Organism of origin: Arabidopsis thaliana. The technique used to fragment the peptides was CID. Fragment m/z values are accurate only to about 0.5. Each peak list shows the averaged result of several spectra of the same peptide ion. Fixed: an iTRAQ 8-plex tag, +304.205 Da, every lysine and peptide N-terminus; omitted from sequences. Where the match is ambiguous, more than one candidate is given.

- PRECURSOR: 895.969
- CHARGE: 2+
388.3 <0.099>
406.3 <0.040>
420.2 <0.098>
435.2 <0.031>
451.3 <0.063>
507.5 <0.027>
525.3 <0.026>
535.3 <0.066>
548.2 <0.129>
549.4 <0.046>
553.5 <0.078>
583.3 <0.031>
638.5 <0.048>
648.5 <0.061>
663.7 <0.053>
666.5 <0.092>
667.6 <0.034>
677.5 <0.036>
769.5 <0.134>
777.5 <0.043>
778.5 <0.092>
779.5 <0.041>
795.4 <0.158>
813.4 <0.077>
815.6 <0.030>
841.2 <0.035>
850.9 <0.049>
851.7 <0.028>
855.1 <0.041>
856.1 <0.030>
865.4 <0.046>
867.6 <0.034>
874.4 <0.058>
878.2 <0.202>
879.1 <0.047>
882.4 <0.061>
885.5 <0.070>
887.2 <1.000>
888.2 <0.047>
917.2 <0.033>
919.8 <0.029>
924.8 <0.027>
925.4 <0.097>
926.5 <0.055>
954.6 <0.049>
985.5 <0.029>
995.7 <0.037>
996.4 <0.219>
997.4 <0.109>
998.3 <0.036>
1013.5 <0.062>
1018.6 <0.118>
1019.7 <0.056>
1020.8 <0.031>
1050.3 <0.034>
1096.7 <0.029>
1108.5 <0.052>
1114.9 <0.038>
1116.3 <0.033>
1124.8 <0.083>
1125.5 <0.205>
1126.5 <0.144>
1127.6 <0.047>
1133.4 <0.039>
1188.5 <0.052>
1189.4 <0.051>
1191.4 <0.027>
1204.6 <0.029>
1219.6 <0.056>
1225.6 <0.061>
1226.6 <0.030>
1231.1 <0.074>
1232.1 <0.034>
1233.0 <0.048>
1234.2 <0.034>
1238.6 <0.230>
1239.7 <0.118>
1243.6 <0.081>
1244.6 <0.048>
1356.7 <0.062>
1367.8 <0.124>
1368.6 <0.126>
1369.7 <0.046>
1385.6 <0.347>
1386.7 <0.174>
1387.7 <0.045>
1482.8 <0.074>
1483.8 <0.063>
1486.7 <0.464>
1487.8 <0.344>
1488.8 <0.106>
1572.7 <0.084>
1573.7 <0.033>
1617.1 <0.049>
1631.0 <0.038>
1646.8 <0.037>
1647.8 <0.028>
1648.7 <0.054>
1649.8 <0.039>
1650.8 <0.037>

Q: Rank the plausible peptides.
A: TFIEAFTEIMER, probability 99%

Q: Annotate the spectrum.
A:
406.3  b1
435.2  y3
525.3  a2
535.3  b2-H2O
548.2  y4
549.4  y4 M+1
666.5  b3
667.6  b3 M+1
777.5  b4-H2O
795.4  b4
887.2  precursor-H2O 2+
925.4  y7
926.5  y7 M+1
985.5  a6
996.4  y8
997.4  y8 M+1
1013.5  b6
1108.5  y9-NH3
1125.5  y9
1126.5  y9 M+1
1225.6  b8-H2O
1226.6  b8-H2O M+1
1238.6  y10
1239.7  y10 M+1
1243.6  b8
1244.6  b8 M+1
1356.7  b9
1368.6  y11-NH3
1369.7  y11-NH3 M+1
1385.6  y11
1386.7  y11 M+1

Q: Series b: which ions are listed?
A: b1, b3, b4, b6, b8 and b9.